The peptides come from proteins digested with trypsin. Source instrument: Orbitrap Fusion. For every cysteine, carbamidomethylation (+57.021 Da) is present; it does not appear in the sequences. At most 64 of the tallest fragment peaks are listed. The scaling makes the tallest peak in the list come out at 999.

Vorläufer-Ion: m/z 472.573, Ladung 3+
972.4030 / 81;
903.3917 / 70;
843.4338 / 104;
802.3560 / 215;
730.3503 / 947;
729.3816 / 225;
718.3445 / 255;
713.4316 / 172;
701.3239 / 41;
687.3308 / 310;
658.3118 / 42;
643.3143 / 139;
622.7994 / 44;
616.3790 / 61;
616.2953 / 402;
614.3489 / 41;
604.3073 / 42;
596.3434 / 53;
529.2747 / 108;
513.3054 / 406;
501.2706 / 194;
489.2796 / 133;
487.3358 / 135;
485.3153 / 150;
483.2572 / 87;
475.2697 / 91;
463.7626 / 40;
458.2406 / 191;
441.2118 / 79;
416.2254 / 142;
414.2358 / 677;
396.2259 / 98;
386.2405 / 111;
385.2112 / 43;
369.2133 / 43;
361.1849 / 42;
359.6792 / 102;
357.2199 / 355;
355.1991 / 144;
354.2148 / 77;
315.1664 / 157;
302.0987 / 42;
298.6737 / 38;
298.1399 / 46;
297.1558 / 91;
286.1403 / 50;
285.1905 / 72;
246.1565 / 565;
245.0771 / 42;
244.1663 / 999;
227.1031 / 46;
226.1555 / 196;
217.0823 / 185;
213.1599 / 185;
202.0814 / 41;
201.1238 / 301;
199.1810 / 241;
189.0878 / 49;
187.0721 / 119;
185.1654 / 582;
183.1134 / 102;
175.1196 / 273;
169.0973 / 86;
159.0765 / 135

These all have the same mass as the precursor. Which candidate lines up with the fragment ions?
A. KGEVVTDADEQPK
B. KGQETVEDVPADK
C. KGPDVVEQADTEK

KGEVVTDADEQPK, choice A.

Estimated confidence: 99%
Annotation:
mz,ion
244.1663,y2
501.2706,y4
616.2953,y5
687.3308,y6
802.3560,y7
315.1664,b3
414.2358,b4
513.3054,b5
614.3489,b6
729.3816,b7
226.1555,y2-H2O
354.2148,y3-H2O
355.1991,y3-NH3
483.2572,y4-H2O
169.0973,b2-NH3
297.1558,b3-H2O
298.1399,b3-NH3
396.2259,b4-H2O
596.3434,b6-H2O
298.6737,b6-H2O^2
386.2405,a4
286.1403,internal GEV
302.0987,internal DAD
385.2112,internal GEVV
Probably mixed in: VLSNAPDAR/2 at m/z 471.75, with y1 175.1196, b2 213.1599, y2 246.1565, y3 361.1849, y4 458.2406, y5 529.2747, y6 643.3143, y7 730.3503, y8 843.4338